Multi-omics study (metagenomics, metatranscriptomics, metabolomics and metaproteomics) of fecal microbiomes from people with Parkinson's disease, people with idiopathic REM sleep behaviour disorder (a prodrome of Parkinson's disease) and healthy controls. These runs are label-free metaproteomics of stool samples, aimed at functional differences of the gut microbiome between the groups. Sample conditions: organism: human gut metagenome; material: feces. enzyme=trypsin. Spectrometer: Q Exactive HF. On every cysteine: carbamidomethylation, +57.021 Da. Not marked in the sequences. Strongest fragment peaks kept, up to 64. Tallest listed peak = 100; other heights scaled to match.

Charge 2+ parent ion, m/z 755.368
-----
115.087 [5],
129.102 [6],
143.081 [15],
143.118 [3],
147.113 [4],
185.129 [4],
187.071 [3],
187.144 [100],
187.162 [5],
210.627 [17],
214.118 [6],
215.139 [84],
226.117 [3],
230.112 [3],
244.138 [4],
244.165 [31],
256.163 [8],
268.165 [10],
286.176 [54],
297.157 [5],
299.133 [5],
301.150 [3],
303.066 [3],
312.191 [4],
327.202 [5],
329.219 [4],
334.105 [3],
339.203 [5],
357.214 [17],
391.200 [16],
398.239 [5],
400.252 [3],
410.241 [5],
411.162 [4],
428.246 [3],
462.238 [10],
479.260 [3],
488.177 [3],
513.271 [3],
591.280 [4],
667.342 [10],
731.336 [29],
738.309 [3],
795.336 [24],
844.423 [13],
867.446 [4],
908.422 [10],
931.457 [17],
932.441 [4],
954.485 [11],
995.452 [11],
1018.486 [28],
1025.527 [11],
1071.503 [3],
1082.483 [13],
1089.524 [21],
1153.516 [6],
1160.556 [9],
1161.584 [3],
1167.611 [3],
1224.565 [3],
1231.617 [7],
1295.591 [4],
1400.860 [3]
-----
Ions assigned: AA-CO internal (115.09), y1-H2O (129.10), AA internal (143.08), y1 (147.11), LA internal (185.13), a2 (187.14), AAA internal (214.12), b2 (215.14), AAS internal (230.11), y2 (244.17), LAA internal (256.16), b3-H2O (268.17), b3 (286.18), AAAS internal (301.15), y3-CH4SO (327.20), a4 (329.22), GM(+15.99)E internal (334.11), b4-H2O (339.20), b4 (357.21), y3 (391.20), y4-CH4SO (398.24), a5 (400.25), b5-H2O (410.24), b5 (428.25), y4 (462.24), y5 (591.28), y7-CH4SO (731.34), y6 (738.31), y7 (795.34), y8-CH4SO (844.42), y8 (908.42), y9-CH4SO (931.46), y9 (995.45), y10-CH4SO (1018.49), y10 (1082.48), y11-CH4SO (1089.52), y11 (1153.52), y12-CH4SO (1160.56), y12 (1224.57), y13 (1295.59)
Call: TLAAASSLGM(+15.99)EAM(+15.99)PK
Probability: 0.99
Chemical formula: C62H108N16O23S2 | Calculated monoisotopic mass: 1508.7215 Da | Intensity explained: 83% | Backbone bonds with an ion: 13 of 14 | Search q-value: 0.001 | Measured neutral mass: 1508.721 Da | Stretches of unproven order: T1-L2